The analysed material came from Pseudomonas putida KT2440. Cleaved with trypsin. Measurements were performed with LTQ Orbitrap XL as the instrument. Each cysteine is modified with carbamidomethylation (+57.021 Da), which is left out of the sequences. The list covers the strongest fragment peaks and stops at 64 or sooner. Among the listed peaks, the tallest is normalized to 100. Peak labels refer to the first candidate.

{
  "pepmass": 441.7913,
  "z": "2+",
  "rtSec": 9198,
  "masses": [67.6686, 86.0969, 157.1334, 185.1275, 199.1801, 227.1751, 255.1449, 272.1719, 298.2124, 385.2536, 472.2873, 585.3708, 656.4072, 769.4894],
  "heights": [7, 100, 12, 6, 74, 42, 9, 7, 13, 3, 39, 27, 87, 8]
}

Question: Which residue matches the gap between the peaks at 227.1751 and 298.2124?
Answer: The distance between the peaks is 71.0373, which fits the residue mass of alanine (A), 71.0371.

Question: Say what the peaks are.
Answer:
  272.1719 y2
  385.2536 y3
  472.2873 y4
  585.3708 y5
  656.4072 y6
  769.4894 y7
  227.1751 b2
  298.2124 b3
  255.1449 y2-NH3
  199.1801 a2
  157.1334 internal LA-CO
  185.1275 internal LA
  86.0969 imm L/I

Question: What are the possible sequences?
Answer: LLAISLPR [firm, 98%]

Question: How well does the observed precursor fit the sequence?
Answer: The calculated m/z is 441.7922, so the error is -2.0 ppm.